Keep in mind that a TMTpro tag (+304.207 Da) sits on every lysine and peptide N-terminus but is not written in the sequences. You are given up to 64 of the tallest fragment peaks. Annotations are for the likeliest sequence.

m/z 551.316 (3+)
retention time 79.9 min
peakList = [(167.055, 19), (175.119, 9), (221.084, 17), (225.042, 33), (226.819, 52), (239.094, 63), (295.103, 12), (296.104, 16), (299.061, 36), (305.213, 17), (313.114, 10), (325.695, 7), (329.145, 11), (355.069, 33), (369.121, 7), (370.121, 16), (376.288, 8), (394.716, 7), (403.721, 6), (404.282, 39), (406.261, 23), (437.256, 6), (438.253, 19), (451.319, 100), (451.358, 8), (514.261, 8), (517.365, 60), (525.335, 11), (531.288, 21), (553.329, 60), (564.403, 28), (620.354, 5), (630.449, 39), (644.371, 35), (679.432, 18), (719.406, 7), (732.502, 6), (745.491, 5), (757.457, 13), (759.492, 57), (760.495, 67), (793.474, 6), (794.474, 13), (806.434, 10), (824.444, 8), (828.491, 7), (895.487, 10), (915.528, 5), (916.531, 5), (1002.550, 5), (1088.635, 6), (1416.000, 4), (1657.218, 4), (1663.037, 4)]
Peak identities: y1+ = 175.119, cleaved tag = 305.213, b1+ = 406.261, y4-NH3+ = 514.261, a2+ = 525.335, y4+ = 531.288, b2+ = 553.329, y5+ = 644.371, b4-H2O+ = 719.406, y6+ = 757.457, b5-H2O+ = 806.434, b5+ = 824.444, y7+ = 828.491, b6+ = 895.487, y8+ = 915.528, y8+ M+1 = 916.531, y9+ = 1002.550
Candidate sequences:
- TFPSSAILNLER | 99%
Modifications: only the fixed ones | Elemental formula: C68[13C]7H123N17[15N]2O22 | Share of listed intensity explained: 23% | Bonds covered: 9 of 11 | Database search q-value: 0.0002 | Source protein: Uncharacterized protein (Bd0401, Q6MQQ9) | Organism: Bdellovibrio bacteriovorus | Observed mass: 1650.926 Da | Order taken from the database: N9-E11

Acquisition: This one is from Bdellovibrio bacteriovorus HD100. Recorded for this sample: strain: HD100 and K-12 MG1655; material: cell pellet; genotype: wild type; medium: Ca/HEPES buffer. The protease here was trypsin. Data acquired on Orbitrap Fusion Lumos.